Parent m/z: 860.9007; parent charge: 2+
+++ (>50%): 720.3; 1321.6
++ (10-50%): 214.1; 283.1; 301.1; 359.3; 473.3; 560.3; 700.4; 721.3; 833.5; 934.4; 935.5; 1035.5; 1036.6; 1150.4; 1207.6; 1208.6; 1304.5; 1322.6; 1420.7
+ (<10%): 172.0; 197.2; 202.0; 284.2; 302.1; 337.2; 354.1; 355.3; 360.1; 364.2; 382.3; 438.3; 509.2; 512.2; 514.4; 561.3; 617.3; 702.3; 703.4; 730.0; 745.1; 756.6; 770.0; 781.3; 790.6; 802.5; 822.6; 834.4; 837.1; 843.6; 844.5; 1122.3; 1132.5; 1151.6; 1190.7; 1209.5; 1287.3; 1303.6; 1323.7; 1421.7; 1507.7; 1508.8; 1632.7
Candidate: VNSVNGDTTLC(cam)SNPSR - 0.99
PTMs: carbamidomethylation on C11
Formula: C67H113N23O28S
Theoretical neutral mass: 1719.7846 Da
Precursor error: +1.3 ppm
Matched intensity: 81%
Protein: Translation factor GUF1 homolog, chloroplastic (At5g08650, Q9FNM5)
Observed mass: 1719.787 Da
Peak identities: b2-NH3 197.2; b2 214.1; b3-H2O 283.1; b3 301.1; y3 359.3; y3 isotope 360.1; b4-H2O 382.3; y4 473.3; y9-H2O^2 509.2; b5 514.4; y5 560.3; y5 isotope 561.3; y6-H2O 702.3; y6-NH3 703.4; y6 720.3; y6 isotope 721.3; y15-H2O^2 802.5; y7 833.5; y7 isotope 834.4; y8 934.4; y8 isotope 935.5; y9 1035.5; y9 isotope 1036.6; y10-H2O 1132.5; y10 1150.4; y10 isotope 1151.6; y11-NH3 1190.7; y11 1207.6; y11 isotope 1208.6; y12-H2O 1303.6; y12-NH3 1304.5; y12 1321.6; y12 isotope 1322.6; y13 1420.7; y13 isotope 1421.7; y14 1507.7; y14 isotope 1508.8

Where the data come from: Species: Arabidopsis thaliana. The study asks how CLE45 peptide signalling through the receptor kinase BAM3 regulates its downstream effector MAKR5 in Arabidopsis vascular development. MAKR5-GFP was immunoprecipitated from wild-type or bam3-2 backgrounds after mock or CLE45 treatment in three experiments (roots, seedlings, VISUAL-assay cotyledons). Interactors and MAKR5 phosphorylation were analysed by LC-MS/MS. Recorded for this sample: treatment: CLE45 peptide; material: roots; dose: 20 nM; time: 3 h treatment; extract: anti-GFP immunoprecipitate, gel lane 15-250 kDa. The proteins underwent trypsin digestion. The mass spectrometer was Orbitrap Fusion. Fragment tolerance: 0.5 m/z.